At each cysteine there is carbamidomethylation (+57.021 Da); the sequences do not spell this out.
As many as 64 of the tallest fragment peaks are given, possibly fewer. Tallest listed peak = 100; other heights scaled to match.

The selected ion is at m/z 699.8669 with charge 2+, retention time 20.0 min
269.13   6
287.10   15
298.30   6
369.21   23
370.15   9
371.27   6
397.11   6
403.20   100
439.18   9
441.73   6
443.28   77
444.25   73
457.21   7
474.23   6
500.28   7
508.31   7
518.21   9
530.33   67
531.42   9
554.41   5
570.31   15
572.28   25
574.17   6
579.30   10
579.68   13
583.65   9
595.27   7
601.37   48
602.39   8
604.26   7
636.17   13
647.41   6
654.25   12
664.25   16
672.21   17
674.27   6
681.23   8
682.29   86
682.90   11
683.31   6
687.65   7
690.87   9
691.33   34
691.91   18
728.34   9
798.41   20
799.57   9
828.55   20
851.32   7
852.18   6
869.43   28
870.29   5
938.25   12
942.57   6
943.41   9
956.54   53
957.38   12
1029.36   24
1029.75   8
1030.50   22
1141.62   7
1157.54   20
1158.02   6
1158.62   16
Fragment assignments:
ion	m/z
b4-H2O	439.18
y4	443.28
b4	457.21
y5	530.33
y5 isotope	531.42
b6-NH3	554.41
y12-H2O^2+	570.31
y12^2+	579.30
y6	601.37
y6 isotope	602.39
b7-NH3	682.29
precursor-H2O^2+	690.87
b8	798.41
b8 isotope	799.57
y8	828.55
b9	869.43
b9 isotope	870.29
y10	942.57
b10	956.54
b10 isotope	957.38
y12	1157.54
Candidate: IQQSGGQVASPAQK (prob. 99%)
PTMs: none; Elemental formula: C58H99N19O21; Calculated monoisotopic mass: 1397.7263 Da; Bonds covered: 6 of 13; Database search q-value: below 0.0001; Protein: EF-hand domain-containing protein (AB1Y20_010388, A0AB34IRC2); Organism: Prymnesium parvum; Measured neutral mass: 1397.719 Da; Order taken from the database: I1-Q2, Q3-S4, Q7-V8, P11-K14

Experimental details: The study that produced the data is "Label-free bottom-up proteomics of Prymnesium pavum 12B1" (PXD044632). Organism: Prymnesium parvum. Experimental condition: strain: 12B1; material: lyophilized cell pellet; extract: tryptic peptides (urea/SDS lysate). The digestion used trypsin. Instrument = Orbitrap Fusion; fragmentation = CID. Fragment tolerance: 0.5 m/z.